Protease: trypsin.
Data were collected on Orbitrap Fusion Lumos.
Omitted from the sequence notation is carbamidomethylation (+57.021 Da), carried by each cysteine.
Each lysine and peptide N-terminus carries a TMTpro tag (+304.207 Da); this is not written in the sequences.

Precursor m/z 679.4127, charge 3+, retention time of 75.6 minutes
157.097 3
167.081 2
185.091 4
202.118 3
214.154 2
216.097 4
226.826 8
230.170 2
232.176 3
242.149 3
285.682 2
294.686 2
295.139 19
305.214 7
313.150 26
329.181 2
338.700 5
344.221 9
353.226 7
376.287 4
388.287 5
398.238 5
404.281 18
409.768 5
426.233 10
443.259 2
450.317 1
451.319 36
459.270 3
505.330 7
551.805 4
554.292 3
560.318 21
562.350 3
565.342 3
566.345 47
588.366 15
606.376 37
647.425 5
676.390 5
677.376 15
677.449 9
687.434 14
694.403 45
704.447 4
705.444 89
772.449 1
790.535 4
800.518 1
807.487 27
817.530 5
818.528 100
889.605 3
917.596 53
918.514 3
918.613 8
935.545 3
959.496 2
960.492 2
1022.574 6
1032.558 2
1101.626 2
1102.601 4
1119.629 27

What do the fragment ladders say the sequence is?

A precursor at m/z 679.4127 with charge 3+ means a neutral mass of 2035.216 Da.

The y ladder begins at 19.018 (water plus a proton) and is read from the C-terminus:
y1 451.319: +432.301 = K(+304.21)
y2 566.345: +115.026 = D
y3 694.403: +128.058 = Q
y4 807.487: +113.084 = L/I
y5 935.545: +128.058 = Q
y6 1022.574: +87.029 = S
y7 1119.629: +97.055 = P
Remaining mass between the last y ion and MH+: 916.59 = a gap that this step does not resolve

b-ion ladder, read starting at the N-terminus, from a single proton (1.007):
b1 404.281: +403.274 = V with the terminal +304.21
b2 505.330: +101.049 = T
b3 606.376: +101.046 = T
b4 705.444: +99.068 = V
b5 818.528: +113.084 = L/I
b6 917.596: +99.068 = V

The matched peptide is VTTVLVPSQLQDK, calculated mass 2035.217 Da. Note that the steps do not separate L from I.

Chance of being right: 0.99
Interpreted peaks:
157.097  int(PS-CO)
167.081  int(PS-H2O)
185.091  int(PS)
214.154  int(QL-CO)
216.097  int(SQ)
242.149  int(QL)
295.139  int(PSQ-H2O)
305.214  whole tag
313.150  int(PSQ)
329.181  int(SQL)
338.700  y(3)-H2O++
376.287  a(1)+
404.281  b(1)+
426.233  int(PSQL)
451.319  y(1)+
459.270  y(5)-H2O++
505.330  b(2)+
551.805  y(7)-NH3++
554.292  int(PSQLQ)
560.318  y(7)++
566.345  y(2)+
588.366  b(3)-H2O+
606.376  b(3)+
676.390  y(3)-H2O+
677.376  y(3)-NH3+
677.449  a(4)+
687.434  b(4)-H2O+
694.403  y(3)+
705.444  b(4)+
790.535  a(5)+
800.518  b(5)-H2O+
807.487  y(4)+
818.528  b(5)+
889.605  a(6)+
917.596  b(6)+
918.514  y(5)-NH3+
935.545  y(5)+
1022.574  y(6)+
1101.626  y(7)-H2O+
1102.601  y(7)-NH3+
1119.629  y(7)+